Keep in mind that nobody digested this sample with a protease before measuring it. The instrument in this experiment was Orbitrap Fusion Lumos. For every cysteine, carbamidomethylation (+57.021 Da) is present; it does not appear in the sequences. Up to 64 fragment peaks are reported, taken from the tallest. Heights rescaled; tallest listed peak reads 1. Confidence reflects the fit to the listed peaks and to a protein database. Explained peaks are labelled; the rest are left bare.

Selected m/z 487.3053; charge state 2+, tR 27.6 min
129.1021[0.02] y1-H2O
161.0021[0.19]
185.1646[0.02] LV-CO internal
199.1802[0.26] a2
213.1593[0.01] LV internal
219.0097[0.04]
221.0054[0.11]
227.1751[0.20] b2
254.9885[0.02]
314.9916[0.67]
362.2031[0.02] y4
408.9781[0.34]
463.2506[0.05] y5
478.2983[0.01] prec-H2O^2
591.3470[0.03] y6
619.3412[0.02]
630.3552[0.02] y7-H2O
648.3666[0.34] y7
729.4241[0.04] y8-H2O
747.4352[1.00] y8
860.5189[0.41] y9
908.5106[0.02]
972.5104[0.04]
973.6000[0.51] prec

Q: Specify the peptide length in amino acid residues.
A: Peptide length = 10 residues.

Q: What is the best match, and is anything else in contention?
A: ILVGKTGTGK (prob. 99%)

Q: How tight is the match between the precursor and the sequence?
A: The theoretical m/z is 487.3057, which gives an error of -0.8 ppm.